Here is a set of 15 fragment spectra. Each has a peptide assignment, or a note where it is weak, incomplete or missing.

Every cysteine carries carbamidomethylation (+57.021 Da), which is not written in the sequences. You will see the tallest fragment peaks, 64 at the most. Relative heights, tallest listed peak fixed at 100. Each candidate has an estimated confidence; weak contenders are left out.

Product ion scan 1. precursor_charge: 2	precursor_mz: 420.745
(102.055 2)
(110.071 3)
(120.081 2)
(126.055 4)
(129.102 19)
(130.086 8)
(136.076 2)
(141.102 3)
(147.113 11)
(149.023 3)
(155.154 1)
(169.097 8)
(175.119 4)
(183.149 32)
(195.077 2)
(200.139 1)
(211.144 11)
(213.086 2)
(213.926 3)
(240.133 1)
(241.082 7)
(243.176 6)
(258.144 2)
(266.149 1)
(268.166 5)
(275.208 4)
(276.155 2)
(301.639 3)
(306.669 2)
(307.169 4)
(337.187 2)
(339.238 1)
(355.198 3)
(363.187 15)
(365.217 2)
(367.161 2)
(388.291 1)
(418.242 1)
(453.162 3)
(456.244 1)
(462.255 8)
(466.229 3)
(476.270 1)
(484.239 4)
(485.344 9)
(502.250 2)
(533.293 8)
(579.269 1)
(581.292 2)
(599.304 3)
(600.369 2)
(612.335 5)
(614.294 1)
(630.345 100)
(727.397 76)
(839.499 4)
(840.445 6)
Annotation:
102.055: imm(E)
129.102: y1-H2O
130.086: y1-NH3
141.102: int(PA-CO)
147.113: y1
169.097: int(PA)
183.149: a2
211.144: b2
258.144: y2-H2O
266.149: int(PPA)
268.166: int(PAV)
276.155: y2
306.669: y6-H2O++
355.198: y7-H2O++
363.187: y3
365.217: int(PPAV)
462.255: y4
484.239: int(PAVSE)
533.293: y5
581.292: int(PPAVSE)
612.335: y6-H2O
630.345: y6
727.397: y7
Call: LPPAVSEK
Certainty: 99%
Not ruled out: n/a
Modified residues: none
Calculated mass: 839.4753 Da
Explained intensity: 77%
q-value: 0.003

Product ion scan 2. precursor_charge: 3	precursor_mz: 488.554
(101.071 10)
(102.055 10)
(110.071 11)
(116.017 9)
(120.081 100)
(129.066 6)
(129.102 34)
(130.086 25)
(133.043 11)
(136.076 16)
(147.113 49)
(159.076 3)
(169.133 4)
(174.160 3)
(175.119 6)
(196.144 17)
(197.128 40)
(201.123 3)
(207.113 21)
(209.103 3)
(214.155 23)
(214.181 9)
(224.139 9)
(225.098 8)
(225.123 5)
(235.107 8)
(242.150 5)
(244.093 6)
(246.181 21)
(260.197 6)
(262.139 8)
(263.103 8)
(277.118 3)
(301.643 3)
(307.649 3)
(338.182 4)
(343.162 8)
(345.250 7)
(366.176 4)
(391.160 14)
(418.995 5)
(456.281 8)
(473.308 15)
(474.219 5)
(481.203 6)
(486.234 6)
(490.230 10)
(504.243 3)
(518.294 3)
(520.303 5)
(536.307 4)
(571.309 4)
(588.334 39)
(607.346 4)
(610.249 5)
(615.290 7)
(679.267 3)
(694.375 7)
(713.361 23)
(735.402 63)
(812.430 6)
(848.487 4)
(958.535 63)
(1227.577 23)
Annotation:
102.055: imm(E)
110.071: imm(H)
120.081: imm(F)
129.102: y1-H2O
130.086: y1-NH3
133.043: imm(C(cam))
147.113: y1
225.098: a2
260.197: y2
338.182: a3
366.176: b3
481.203: b4
518.294: y4-H2O
536.307: y4
607.346: y5
610.249: b5
694.375: y6
Call: N(+0.98)HIDECSAEFLK
Certainty: 50%
Not ruled out: N(+0.98)HIDECSAEFIK - 50%

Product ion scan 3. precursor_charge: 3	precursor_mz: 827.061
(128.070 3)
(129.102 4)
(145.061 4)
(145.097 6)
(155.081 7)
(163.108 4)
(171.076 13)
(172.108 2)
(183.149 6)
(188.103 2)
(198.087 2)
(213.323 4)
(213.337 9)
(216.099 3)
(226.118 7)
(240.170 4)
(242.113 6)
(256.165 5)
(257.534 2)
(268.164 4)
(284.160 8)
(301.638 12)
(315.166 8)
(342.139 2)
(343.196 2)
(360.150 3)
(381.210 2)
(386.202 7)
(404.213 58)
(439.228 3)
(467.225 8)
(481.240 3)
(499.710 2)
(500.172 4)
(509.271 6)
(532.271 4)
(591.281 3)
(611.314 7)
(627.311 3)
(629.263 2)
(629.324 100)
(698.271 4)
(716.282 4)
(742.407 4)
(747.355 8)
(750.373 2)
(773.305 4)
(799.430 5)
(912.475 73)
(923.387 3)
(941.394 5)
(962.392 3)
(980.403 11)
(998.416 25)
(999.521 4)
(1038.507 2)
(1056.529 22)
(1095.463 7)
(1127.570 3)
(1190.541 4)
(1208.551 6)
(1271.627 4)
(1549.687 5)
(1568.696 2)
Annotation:
129.102: y1-H2O
145.061: b2
155.081: int(GP)
171.076: int(P(+15.99)G)
198.087: int(GSA-H2O)
216.099: int(GSA)
226.118: int(GPA)
242.113: int(P(+15.99)GA)
268.164: int(GPI)
284.160: int(P(+15.99)GL)
315.166: y7++
481.240: int(PTGPAG)
500.172: b7-H2O
627.311: y15-H2O++
629.324: y7
698.271: b9-H2O
716.282: b9
742.407: y8
773.305: b10
799.430: y9
912.475: y10
923.387: b12-H2O
941.394: b12
980.403: b13-H2O
998.416: b13
1056.529: y12
1095.463: b14
1127.570: y13
1190.541: b15-H2O
1208.551: b15
1271.627: y15
1549.687: b20-H2O
Call: GSDGSGGPTGPAGPIGSAGSP(+15.99)GLP(+15.99)GAP(+15.99)GAK
Certainty: 75%
Not ruled out: none of these - 25%

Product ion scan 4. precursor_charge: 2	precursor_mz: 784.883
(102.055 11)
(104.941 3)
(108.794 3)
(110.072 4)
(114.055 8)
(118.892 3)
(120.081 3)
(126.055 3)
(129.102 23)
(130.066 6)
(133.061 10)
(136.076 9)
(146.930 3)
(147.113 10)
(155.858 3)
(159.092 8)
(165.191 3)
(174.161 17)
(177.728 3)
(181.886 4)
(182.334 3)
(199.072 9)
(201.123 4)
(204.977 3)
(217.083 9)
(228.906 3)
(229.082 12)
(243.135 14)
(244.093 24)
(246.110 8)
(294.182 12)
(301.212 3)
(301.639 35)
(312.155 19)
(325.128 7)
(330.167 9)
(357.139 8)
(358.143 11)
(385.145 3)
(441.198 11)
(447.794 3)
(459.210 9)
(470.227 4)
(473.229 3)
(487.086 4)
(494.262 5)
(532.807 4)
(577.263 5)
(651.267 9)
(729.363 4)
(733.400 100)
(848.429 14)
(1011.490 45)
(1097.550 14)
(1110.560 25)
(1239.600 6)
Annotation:
102.055: a1
120.081: imm(F)
136.076: imm(Y)
199.072: b2-H2O
201.123: int(SL)
217.083: b2
243.135: int(LE)
312.155: b3-H2O
330.167: b3
441.198: b4-H2O
459.210: b4
733.400: y6
848.429: y7
1011.490: y8
1110.560: y9
1239.600: y10
Call: ESLEVYDPFLNSR
Certainty: 99%
Not ruled out: n/a
Modified residues: none
Calculated mass: 1567.7518 Da
Explained intensity: 50%
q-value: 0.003

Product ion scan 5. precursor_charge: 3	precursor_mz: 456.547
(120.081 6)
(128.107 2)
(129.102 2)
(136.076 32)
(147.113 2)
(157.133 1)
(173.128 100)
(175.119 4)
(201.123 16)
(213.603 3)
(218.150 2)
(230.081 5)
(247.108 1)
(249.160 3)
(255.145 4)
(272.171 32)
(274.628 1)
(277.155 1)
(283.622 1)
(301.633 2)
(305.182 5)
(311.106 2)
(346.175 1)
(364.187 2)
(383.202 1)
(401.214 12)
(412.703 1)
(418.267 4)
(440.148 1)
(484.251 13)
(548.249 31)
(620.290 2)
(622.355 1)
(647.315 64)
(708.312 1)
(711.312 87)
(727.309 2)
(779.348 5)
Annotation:
120.081: imm(F)
129.102: y1-H2O
147.113: y1
201.123: y2-NH3
218.150: y2
305.182: y3
418.267: y4
622.355: y6
Call: NDRDEDGFISAK selected as M+1
Certainty: 90%
Not ruled out: n/a
Modified residues: none
Calculated mass: 1365.6161 Da
Explained intensity: 8%
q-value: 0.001

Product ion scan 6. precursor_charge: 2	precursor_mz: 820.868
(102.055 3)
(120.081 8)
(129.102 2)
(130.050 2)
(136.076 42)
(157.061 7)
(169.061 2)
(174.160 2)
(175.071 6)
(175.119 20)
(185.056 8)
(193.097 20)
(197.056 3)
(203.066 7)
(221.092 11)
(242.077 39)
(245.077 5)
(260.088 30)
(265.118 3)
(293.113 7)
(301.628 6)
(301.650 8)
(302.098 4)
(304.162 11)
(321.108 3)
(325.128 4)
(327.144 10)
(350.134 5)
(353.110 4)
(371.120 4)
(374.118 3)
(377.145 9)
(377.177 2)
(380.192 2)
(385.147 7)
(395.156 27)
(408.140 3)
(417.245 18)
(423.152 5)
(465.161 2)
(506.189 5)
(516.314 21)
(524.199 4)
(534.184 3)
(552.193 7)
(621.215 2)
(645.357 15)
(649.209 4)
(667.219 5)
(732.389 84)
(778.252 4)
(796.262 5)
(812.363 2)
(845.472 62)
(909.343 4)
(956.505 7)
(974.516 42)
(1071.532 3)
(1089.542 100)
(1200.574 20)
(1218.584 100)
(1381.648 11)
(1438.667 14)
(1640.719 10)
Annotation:
102.055: imm(E)
136.076: imm(Y)
175.071: a2
175.119: y1
185.056: b2-H2O
193.097: int(GY-CO)
203.066: b2
221.092: int(GY)
242.077: b3-H2O
245.077: int(ED)
260.088: b3
265.118: int(YE-CO)
293.113: int(YE)
304.162: y2
350.134: int(GYE)
374.118: int(EDE)
395.156: a4
408.140: int(YED)
417.245: y3
423.152: b4
465.161: int(GYED)
516.314: y4
524.199: a5
534.184: b5-H2O
552.193: b5
645.357: y5
649.209: b6-H2O
667.219: b6
732.389: y6
778.252: b7-H2O
796.262: b7
845.472: y7
909.343: b8
956.505: y8-H2O
974.516: y8
1071.532: y9-H2O
1089.542: y9
1200.574: y10-H2O
1218.584: y10
1381.648: y11
1438.667: y12
1640.719: precursor
Call: N(+0.98)SGYEDELSEVLER
Certainty: 99%
Not ruled out: n/a
Modified residues: deamidation on N1
Calculated mass: 1639.7213 Da
Explained intensity: 89%
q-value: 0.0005

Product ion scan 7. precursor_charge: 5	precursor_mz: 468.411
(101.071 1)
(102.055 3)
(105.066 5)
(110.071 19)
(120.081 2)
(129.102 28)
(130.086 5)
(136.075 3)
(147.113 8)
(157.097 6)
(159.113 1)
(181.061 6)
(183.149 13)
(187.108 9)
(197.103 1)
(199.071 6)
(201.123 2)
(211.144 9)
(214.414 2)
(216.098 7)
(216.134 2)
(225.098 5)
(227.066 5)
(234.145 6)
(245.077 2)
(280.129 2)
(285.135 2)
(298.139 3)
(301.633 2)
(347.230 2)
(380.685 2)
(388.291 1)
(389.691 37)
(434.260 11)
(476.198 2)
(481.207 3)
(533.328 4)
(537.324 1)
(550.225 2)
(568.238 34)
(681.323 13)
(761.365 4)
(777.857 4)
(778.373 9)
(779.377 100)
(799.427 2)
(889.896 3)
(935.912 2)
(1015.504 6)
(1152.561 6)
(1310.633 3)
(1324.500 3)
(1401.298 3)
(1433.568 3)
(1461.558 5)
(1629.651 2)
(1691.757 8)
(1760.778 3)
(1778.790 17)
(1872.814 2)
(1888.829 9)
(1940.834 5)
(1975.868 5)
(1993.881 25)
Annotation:
101.071: imm(Q)
102.055: a1
110.071: imm(H)
129.102: y1-H2O
130.086: y1-NH3
147.113: y1
216.134: y2-H2O
227.066: b2-H2O
234.145: y2
245.077: b2
347.230: y3
434.260: y4
533.328: y5
777.857: y14++
799.427: y7
889.896: y16++
1015.504: y9
1152.561: y10
1310.633: y12
1691.757: y15
1760.778: y16-H2O
1778.790: y16
1888.829: y17-H2O
1975.868: y18-H2O
1993.881: y18
Call: EDVSQSHEDASHSEEHVSLSK selected as M+1
Certainty: 99%
Not ruled out: n/a
Modified residues: none
Calculated mass: 2336.0153 Da
Explained intensity: 37%
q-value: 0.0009

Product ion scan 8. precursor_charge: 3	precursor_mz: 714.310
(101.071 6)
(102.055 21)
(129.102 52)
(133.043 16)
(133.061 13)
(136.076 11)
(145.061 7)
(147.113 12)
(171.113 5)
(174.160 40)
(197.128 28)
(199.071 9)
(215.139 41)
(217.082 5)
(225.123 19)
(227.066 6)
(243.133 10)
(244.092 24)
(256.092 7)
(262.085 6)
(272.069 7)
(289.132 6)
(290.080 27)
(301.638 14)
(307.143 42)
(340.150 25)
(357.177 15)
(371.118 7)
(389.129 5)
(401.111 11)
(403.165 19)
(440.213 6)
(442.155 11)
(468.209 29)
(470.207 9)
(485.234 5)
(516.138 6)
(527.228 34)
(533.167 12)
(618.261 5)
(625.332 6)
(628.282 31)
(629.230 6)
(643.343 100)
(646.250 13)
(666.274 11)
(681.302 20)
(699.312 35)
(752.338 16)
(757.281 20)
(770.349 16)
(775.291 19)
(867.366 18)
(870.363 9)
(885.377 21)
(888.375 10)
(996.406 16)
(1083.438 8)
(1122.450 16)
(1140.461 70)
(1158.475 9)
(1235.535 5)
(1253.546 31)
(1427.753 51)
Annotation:
101.071: imm(Q)
102.055: a1
129.102: y1-H2O
133.043: imm(C(cam))
136.076: imm(Y)
145.061: int(GS)
147.113: y1
171.113: int(LG)
199.071: int(SE(-18.01))
215.139: a2
225.123: b2-H2O
227.066: int(E(-18.01)D)
243.133: b2
244.092: int(DQ)
256.092: int(GSE(-18.01))
262.085: int(CE-CO)
272.069: int(CE-H2O)
289.132: y2-H2O
290.080: int(CE)
307.143: y2
340.150: b3-H2O
357.177: int(LDQ)
371.118: int(GSE(-18.01)D)
403.165: int(CEI)
468.209: b4-H2O
470.207: y3
527.228: y4
533.167: int(DQCE)
646.250: b5
681.302: y6-H2O
699.312: y6
752.338: y7-H2O
757.281: b6-H2O
770.349: y7
775.291: b6
867.366: y8-H2O
870.363: b7-H2O
885.377: y8
888.375: b7
996.406: y9
1083.438: y10
1122.450: y11-H2O
1140.461: y11
1235.535: y12-H2O
1253.546: y12
Call: ELDQCEILGSE(-18.01)DAATGYCK
Certainty: 45%
Not ruled out: ELDQCEILGS(-18.01)EDAATGYCK - 25%; ELDQCEILGSED(-18.01)AATGYCK - 15%

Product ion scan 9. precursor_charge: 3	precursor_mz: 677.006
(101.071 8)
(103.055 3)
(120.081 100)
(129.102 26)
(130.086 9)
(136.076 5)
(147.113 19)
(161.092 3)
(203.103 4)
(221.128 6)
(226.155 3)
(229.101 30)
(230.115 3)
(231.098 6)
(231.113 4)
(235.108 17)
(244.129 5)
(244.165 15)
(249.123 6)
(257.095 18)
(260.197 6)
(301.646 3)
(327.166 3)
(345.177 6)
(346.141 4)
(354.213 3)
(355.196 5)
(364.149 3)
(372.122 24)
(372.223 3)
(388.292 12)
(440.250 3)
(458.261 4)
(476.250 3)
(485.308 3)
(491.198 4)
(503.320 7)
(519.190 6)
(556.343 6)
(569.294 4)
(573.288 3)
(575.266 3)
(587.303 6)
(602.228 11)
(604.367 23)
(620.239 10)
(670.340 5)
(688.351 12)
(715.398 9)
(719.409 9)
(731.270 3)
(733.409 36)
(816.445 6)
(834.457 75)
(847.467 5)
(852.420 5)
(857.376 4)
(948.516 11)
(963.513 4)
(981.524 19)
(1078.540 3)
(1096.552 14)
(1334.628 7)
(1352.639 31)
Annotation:
101.071: imm(Q)
129.102: y1-H2O
130.086: y1-NH3
136.076: imm(Y)
147.113: y1
226.155: y2-H2O
244.165: y2
354.213: y3-H2O
355.196: y3-NH3
372.223: y3
485.308: y4
556.343: y5
688.351: b12-H3PO4++
719.409: y6
847.467: y7
948.516: y8
Call: S(+79.97)TSKEINQLTQYALQPK
Certainty: 55%
Not ruled out: STS(+79.97)KEINQLTQYALQPK - 10%; none of these - 35%

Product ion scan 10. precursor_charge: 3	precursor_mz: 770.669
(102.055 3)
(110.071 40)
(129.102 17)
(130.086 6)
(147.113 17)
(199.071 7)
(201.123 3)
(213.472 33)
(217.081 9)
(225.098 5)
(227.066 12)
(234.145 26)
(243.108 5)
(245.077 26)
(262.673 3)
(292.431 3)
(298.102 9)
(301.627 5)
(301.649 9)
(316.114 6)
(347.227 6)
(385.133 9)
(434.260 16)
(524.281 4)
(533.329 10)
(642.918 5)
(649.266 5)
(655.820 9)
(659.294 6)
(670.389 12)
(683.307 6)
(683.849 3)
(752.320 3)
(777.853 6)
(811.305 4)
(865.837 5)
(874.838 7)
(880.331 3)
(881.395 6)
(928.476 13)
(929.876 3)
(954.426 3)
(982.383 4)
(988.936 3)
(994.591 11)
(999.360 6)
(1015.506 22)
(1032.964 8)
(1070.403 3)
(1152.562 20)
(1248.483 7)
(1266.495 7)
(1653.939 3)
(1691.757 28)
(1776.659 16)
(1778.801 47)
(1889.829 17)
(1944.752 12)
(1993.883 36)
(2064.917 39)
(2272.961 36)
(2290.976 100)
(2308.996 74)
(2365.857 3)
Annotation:
102.055: a1
110.071: imm(H)
129.102: y1-H2O
130.086: y1-NH3
147.113: y1
201.123: int(SL)
217.081: a2
225.098: int(SH)
227.066: b2-H2O
234.145: y2
245.077: b2
298.102: b3-H2O
316.114: b3
347.227: y3
385.133: b4-H2O
434.260: y4
533.329: y5
655.820: y12++
670.389: y6
777.853: y14++
811.305: b15-H2O++
880.331: b16-NH3++
928.476: y8
988.936: y18-NH3++
999.360: b9
1015.506: y9
1032.964: y19++
1070.403: b10
1152.562: y10
1691.757: y15
1776.659: b16
1778.801: y16
1889.829: y17-NH3
1944.752: b18-H2O
1993.883: y18
2064.917: y19
2308.996: precursor
Call: EDASQSHEDASHSEEHVSLSK selected as M+1
Certainty: 99%
Not ruled out: n/a
Modified residues: none
Calculated mass: 2307.9840 Da
Explained intensity: 67%
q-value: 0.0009

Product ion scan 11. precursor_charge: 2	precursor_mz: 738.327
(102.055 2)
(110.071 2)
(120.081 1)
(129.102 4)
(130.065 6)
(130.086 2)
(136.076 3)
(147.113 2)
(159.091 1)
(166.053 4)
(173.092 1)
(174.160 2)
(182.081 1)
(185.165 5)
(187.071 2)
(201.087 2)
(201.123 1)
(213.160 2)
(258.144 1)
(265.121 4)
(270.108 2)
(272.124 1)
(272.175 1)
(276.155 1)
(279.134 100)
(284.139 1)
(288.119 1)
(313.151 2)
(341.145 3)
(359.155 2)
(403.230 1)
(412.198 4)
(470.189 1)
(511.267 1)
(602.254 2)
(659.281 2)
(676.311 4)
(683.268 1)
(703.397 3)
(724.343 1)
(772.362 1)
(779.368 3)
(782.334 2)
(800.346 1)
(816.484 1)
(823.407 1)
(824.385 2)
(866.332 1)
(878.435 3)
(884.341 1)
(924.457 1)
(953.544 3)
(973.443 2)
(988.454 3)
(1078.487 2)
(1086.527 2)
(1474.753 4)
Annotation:
102.055: imm(E)
159.091: imm(W)
166.053: y1
187.071: b2
201.123: y2-CH4SO
265.121: y2
270.108: b3-H2O
288.119: b3
341.145: b4-H2O
359.155: b4
470.189: b5-H2O
659.281: y5-NH3
676.311: y5
782.334: b9-H2O
800.346: b9
924.457: y9-CH4SO
988.454: y9
Call: GETAEPGSAPWQVM(+15.99)
Certainty: 98%
Not ruled out: n/a
Modified residues: oxidation on M14
Calculated mass: 1474.6398 Da
Explained intensity: 17%
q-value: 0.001

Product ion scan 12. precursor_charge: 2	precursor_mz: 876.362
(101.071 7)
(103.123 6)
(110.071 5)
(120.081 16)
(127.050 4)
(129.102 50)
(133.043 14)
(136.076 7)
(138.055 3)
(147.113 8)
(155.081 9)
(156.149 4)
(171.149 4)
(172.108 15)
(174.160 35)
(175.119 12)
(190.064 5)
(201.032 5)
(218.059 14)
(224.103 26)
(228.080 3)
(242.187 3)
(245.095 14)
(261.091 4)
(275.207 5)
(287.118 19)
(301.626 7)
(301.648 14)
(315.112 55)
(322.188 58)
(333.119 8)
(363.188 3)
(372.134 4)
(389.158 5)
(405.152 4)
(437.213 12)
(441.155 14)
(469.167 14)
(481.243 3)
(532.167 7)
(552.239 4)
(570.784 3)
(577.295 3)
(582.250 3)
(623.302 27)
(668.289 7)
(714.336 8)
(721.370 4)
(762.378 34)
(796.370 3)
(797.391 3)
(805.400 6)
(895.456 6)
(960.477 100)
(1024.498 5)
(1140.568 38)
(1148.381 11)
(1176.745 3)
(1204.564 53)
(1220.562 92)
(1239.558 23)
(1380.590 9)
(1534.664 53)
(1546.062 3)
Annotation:
120.081: imm(F)
133.043: imm(C(cam))
155.081: int(PG)
175.119: y1
190.064: a2
218.059: b2
261.091: int(PM(+31.99))
287.118: a3
315.112: b3
322.188: y2
372.134: b4
437.213: y3
532.167: b5
552.239: y4
762.378: y6
960.477: y8
1220.562: y10
1380.590: y11
1534.664: y13
Call: GCPGCPM(+31.99)PTPLDDFR
Certainty: 90%
Not ruled out: n/a
Modified residues: dioxidation on M7
Calculated mass: 1750.7113 Da
Explained intensity: 52%
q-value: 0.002

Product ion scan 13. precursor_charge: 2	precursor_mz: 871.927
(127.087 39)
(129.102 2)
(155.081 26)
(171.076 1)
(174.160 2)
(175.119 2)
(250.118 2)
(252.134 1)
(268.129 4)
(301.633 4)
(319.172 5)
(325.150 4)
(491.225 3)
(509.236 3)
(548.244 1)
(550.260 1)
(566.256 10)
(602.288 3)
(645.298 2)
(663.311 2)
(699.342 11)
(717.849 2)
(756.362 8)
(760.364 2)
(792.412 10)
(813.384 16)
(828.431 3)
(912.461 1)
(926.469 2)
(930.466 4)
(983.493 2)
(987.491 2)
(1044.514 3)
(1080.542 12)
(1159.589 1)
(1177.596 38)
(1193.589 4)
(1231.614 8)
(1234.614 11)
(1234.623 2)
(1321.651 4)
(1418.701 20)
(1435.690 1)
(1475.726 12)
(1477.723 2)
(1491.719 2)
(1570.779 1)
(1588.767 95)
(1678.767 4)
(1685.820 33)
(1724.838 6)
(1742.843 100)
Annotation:
127.087: a2
155.081: b2
171.076: int(P(+15.99)G)
175.119: y1
250.118: b3-H2O
252.134: int(GPP)
268.129: b3
319.172: y3
325.150: b4
491.225: b6-H2O
509.236: b6
548.244: b7-H2O
566.256: b7
602.288: y6
645.298: b8-H2O
663.311: b8
699.342: y7
756.362: y8
760.364: b9
813.384: y9
912.461: b11-H2O
926.469: y10
930.466: b11
983.493: y11
987.491: b12
1044.514: b13
1080.542: y12
1159.589: y13-H2O
1177.596: y13
1234.614: y14
1321.651: y15
1418.701: y16
1475.726: y17
1588.767: y18
1685.820: y19
1742.843: precursor
Call: GPP(+15.99)GPSGPPGLGGPPGESGR
Certainty: 75%
Not ruled out: none of these - 25%

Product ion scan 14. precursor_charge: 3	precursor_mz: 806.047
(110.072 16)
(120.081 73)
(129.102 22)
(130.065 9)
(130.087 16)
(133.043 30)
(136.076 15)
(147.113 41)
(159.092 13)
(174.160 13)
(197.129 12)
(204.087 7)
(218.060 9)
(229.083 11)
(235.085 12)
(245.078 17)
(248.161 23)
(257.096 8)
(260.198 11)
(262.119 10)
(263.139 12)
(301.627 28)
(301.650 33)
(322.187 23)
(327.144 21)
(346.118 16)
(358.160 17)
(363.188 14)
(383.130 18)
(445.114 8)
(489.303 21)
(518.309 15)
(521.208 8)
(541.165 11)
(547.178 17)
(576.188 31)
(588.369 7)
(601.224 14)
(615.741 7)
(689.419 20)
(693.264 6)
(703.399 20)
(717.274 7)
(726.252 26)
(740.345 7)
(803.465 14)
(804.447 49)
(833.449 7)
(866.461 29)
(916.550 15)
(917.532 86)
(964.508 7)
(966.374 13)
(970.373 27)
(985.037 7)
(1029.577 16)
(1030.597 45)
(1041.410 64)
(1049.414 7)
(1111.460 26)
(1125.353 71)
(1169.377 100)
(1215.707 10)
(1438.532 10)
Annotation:
110.072: imm(H)
120.081: imm(F)
129.102: y1-H2O
130.087: y1-NH3
133.043: imm(C(cam))
147.113: y1
248.161: y2
346.118: int(CGQ)
489.303: y5
521.208: b9++
588.369: y6
601.224: b10++
689.419: y7
726.252: b6
804.447: y8
917.532: y9
970.373: b8
1041.410: b9
Call: SCHPEDPFACGQILN(+0.98)TVGAITK
Certainty: 98%
Not ruled out: n/a
Modified residues: deamidation on N15
Calculated mass: 2415.1199 Da
Explained intensity: 41%
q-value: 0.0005

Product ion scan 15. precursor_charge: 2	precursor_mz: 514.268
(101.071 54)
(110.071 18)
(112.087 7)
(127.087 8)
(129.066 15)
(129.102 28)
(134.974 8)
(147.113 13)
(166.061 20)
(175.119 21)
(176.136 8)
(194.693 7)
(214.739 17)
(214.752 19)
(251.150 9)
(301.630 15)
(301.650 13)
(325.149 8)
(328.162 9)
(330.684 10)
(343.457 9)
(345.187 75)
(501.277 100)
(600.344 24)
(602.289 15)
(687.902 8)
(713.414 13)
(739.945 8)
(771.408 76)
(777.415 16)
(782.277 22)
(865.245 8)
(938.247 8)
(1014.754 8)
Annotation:
101.071: a2
112.087: imm(R-NH3)
129.066: b2
175.119: y1
328.162: y3-NH3
345.187: y3
501.277: y5
600.344: y6
771.408: y8
Call: GAQGNVGVP(+15.99)GR
Certainty: 75%
Not ruled out: none of these - 25%

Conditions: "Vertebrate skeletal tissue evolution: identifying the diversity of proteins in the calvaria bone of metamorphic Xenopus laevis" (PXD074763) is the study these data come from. Sample source (organism): Xenopus laevis. The digestion used trypsin. Instrument for these spectra: Q Exactive HF-X. The software merged each recognised isotope cluster into one peak at charge 1.